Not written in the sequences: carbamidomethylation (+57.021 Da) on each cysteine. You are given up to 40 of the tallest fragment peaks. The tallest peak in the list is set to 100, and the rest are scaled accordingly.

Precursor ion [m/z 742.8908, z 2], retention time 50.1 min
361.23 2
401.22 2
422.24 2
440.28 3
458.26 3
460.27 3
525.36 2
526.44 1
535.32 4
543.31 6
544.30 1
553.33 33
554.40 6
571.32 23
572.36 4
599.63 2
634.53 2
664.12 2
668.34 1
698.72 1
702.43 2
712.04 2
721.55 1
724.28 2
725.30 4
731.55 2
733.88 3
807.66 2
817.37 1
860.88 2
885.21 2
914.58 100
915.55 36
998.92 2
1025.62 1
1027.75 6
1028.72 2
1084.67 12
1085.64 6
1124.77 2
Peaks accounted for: 361.23 [y2]; 401.22 [b4]; 440.28 [b5-H2O]; 458.26 [b5]; 460.27 [y3]; 553.33 [b6-H2O]; 554.40 [b6-H2O M+1]; 571.32 [b6]; 572.36 [b6 M+1]; 664.12 [y11++]; 702.43 [y5]; 733.88 [parent-H2O++]; 914.58 [y7]; 915.55 [y7 M+1]; 1084.67 [y9]; 1085.64 [y9 M+1]
ID: GTELGIPDEIVWR 0.99
Molecular formula: C67H105N17O21 | Theoretical neutral mass: 1483.7671 Da | Mass error: -0.0 ppm | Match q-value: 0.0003 | Source protein: GMP synthase [glutamine-hydrolyzing] (guaA, P29727) | Species: Bacillus subtilis | Precursor neutral mass: 1483.767 Da | Specificity: one end was not made by the enzyme

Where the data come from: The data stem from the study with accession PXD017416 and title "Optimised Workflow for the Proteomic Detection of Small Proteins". Source organism: Bacillus subtilis subsp. subtilis str. 168. Sample conditions: strain: 168 trp+; material: cells (intracellular proteins); extract: Arg-C digest; method: LTQ Orbitrap Elite, CID. Fragmentation: CID. Fragment masses are of low resolution, good to about 0.5 m/z.